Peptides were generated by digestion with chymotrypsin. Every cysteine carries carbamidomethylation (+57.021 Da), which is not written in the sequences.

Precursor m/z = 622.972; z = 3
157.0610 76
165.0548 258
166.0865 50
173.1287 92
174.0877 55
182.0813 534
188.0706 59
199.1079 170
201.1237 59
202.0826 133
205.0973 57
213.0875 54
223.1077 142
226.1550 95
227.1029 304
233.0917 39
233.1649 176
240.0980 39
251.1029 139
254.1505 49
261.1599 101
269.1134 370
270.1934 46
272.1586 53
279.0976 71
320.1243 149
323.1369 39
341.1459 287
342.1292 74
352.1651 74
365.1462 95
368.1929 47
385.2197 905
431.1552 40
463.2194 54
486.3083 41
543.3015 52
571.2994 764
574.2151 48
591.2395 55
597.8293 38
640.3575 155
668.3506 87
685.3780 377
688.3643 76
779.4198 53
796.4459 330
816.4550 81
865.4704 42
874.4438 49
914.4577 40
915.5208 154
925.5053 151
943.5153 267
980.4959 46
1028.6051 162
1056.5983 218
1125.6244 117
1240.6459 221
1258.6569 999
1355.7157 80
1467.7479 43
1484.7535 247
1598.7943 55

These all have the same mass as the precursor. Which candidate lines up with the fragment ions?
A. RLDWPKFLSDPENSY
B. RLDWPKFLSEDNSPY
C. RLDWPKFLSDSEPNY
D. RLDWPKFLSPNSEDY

Best fit: A

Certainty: 0.99
Fragment ions:
internal-LS-CO 173.1287
internal-NS-CO 174.0877
y_1 182.0813
internal-PE-CO 199.1079
internal-LS 201.1237
internal-NS 202.0826
internal-DP 213.0875
internal-PK 226.1550
internal-PE 227.1029
internal-FL-CO 233.1649
y_2-H2O 251.1029
internal-FL 261.1599
y_2 269.1134
b_2 270.1934
internal-PEN-H2O 323.1369
internal-PEN 341.1459
internal-DPE 342.1292
y_3-H2O 365.1462
b_3-NH3 368.1929
b_3 385.2197
internal-FLSD 463.2194
internal-PKFL 486.3083
a_4 543.3015
b_4 571.2994
y_5-H2O 591.2395
a_5 640.3575
b_5 668.3506
internal-PKFLSD 688.3643
b_6-NH3 779.4198
b_6 796.4459
a_7 915.5208
b_7-H2O 925.5053
b_7 943.5153
a_8 1028.6051
b_8 1056.5983
b_9-H2O 1125.6244
b_10-H2O 1240.6459
b_10 1258.6569
b_11 1355.7157
b_12 1484.7535
b_13 1598.7943